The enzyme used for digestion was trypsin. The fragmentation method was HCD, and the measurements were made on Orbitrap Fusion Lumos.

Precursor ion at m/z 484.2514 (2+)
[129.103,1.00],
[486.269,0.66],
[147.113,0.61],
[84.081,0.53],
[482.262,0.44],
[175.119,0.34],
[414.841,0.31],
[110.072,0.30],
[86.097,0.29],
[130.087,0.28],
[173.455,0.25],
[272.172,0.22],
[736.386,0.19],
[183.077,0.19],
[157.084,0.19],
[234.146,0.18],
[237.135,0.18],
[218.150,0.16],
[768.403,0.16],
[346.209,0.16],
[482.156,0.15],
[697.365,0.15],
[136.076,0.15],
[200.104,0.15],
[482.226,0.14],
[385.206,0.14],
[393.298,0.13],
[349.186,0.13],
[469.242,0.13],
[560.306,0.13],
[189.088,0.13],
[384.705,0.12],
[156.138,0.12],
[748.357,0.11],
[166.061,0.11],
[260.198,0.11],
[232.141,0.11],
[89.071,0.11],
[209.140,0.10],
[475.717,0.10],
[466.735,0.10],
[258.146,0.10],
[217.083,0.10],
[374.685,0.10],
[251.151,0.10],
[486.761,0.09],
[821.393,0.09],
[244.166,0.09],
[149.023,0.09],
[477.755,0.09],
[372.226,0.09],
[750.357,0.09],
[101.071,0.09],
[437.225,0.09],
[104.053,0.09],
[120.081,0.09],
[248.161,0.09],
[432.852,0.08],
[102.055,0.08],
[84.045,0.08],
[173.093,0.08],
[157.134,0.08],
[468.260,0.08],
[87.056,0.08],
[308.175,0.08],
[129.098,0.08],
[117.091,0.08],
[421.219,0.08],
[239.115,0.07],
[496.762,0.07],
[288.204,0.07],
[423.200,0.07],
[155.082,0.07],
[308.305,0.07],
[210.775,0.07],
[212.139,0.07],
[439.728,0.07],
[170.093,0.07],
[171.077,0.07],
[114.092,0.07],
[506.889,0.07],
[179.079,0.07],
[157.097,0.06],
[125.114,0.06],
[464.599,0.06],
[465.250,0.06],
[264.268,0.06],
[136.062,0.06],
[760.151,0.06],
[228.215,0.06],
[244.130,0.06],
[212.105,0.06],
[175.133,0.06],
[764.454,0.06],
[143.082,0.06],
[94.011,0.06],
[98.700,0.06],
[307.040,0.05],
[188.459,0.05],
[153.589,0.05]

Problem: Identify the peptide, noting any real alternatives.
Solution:
#1 AQAHVDAGAK (very high)

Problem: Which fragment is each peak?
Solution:
147.113,y1
218.150,y2
346.209,y4
560.306,y6
697.365,y7
349.186,y7(2+)
768.403,y8
384.705,y8(2+)
200.104,b2
750.357,b8
821.393,b9
129.103,y1-H2O
130.087,y1-NH3
258.146,y3-NH3
439.728,y9-H2O(2+)
183.077,b2-NH3
308.175,int(AHV)
423.200,int(AHVD)
84.045,imm Q-NH3
84.081,imm K-NH3
101.071,imm Q
110.072,imm H

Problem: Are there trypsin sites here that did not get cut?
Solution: It has none.

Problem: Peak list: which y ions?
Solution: y1, y2, y4, y6, y7 and y8.

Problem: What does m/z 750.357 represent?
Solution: m/z: 750.357 | Ion: b8 | Description: the first 8 residues (AQAHVDAG), charge 1+